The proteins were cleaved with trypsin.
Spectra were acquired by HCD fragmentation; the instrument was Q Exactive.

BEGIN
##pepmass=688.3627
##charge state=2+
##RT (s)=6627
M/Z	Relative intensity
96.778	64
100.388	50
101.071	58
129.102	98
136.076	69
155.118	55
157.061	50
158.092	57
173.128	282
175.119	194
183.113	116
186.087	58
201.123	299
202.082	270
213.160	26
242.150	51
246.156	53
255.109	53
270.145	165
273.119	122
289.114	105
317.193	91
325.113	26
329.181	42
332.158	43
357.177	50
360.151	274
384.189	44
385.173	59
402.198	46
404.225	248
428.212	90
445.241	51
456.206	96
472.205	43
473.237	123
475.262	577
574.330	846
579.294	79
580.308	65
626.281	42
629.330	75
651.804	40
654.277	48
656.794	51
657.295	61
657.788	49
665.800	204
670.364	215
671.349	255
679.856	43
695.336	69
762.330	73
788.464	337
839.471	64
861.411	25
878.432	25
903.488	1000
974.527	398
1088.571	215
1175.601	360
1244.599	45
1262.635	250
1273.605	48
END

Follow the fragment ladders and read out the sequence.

With m/z 688.3627 and charge 2+, the precursor has a neutral mass of 1374.711 Da.

y ladder, starting at 19.018 for water plus a proton, read from the C-terminus:
y1 175.119: +156.101 = R
y2 246.156: +71.037 = A
y3 317.193: +71.037 = A
y4 404.225: +87.032 = S
y5 475.262: +71.037 = A
y6 574.330: +99.068 = V
y8 788.464: +214.134 = a mass that would fit L/I + T
y9 903.488: +115.024 = possibly D
y10 974.527: +71.039 = A
y11 1088.571: +114.044 = N
y12 1175.601: +87.030 = S
y13 1262.635: +87.034 = S
From the final y ion to the whole peptide (MH+): 113.08 = L/I

b ladder as read from the N-terminus, with a proton (1.007) as the base:
b2 201.123: +200.116 = a mass that would fit L/I + S, or T + V
b4 402.198: +201.075 = a mass that would fit N + S
b5 473.237: +71.039 = A

These singly charged ions give only part of the sequence: LSSNA(115.024 Da)(214.134 Da)VASAAR. L stands for leucine or isoleucine, which have the same mass.

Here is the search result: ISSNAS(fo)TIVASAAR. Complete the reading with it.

115.024: S(fo), 115.027 by calculation
214.134: TI, 214.132 by calculation
Calculated mass 1374.710 Da; observed 1374.711 Da.

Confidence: 90%
Fragment annotation:
175.119 y1
246.156 y2
317.193 y3
404.225 y4
475.262 y5
574.330 y6
788.464 y8
903.488 y9
974.527 y10
1088.571 y11
1175.601 y12
1262.635 y13
201.123 b2
402.198 b4
473.237 b5
158.092 y1-NH3
579.294 y12-H2O++
183.113 b2-H2O
270.145 b3-H2O
384.189 b4-H2O
385.173 b4-NH3
456.206 b5-NH3
173.128 a2
445.241 a5
186.087 int. NA
202.082 int. SN
213.160 int. IV
255.109 int. SNA-H2O
273.119 int. SNA
289.114 int. SSN
329.181 int. VASA
360.151 int. SSNA